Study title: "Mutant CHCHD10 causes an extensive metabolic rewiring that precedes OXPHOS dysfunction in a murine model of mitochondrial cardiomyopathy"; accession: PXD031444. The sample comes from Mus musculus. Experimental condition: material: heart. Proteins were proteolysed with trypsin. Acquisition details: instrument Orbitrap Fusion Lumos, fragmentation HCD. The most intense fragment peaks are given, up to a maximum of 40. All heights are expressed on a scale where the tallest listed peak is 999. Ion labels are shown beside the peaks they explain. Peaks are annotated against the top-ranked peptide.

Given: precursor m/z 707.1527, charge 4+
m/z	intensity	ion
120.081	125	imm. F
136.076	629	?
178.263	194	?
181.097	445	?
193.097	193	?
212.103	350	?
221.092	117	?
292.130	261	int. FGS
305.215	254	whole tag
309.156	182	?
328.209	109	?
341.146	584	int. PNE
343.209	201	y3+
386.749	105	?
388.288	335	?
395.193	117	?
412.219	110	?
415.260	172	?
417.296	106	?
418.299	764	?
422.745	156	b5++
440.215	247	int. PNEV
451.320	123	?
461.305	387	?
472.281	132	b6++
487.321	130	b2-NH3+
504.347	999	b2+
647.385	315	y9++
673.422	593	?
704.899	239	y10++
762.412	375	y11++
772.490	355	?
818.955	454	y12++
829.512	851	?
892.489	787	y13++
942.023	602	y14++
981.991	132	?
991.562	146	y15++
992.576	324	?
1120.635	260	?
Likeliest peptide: AK[TMTpro]PNEVVFLDDFGSNLK[TMTpro]PAR
P(correct): 90%
Calculated monoisotopic mass: 2824.5733 Da
Matched intensity: 46%
Cleavages seen: 9 of 19
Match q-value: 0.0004
Protein's organism: Mus musculus